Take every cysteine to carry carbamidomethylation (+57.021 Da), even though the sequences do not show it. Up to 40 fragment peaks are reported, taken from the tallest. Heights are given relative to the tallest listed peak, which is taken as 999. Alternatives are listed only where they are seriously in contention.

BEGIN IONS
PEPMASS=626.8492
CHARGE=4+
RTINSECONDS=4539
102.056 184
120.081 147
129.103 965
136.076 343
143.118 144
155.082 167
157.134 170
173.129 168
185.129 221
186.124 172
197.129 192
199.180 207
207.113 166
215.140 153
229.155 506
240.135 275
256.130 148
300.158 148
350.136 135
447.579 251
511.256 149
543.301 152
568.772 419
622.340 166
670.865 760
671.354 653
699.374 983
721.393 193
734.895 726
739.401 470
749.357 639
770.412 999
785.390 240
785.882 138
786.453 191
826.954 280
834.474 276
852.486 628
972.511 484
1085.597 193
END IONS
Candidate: EKPVVGEIIAAGPGTIGEDGTRKPL (confidence 90%)
PTMs: none | Elemental formula: C110H186N30O36 | Error: +1.2 ppm | Protein: 20 kDa chaperonin, chloroplastic (AXG93_1040s1240, A0A176VF36) | Position in protein: 190-214 | Organism: Marchantia polymorpha | Observed mass: 2503.368 Da | Cleavage: one end was not made by the enzyme | Residues the ladder does not order: E1-E7, G14-T15, G17-E18, D19-K23, P24-L25
Identified fragments:
770.412: y16²⁺
699.374: y14²⁺
670.865: y13²⁺
734.895: y15²⁺
852.486: b8
229.155: y2
972.511: y9
739.401: b7
826.954: y17²⁺
834.474: b8-H2O
240.135: b2-H2O
447.579: y13³⁺
185.129: int IA
1085.597: y10
721.393: b7-H2O
197.129: int PV
786.453: y7
102.056: a1
157.134: int IA-CO
155.082: int GP
622.340: y12²⁺
215.140: int TI
543.301: y10²⁺
300.158: int GEI
256.130: int PGT

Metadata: Source organism: Marchantia polymorpha. The digest was prepared with trypsin. Mass spectrometer Q Exactive, fragmentation HCD.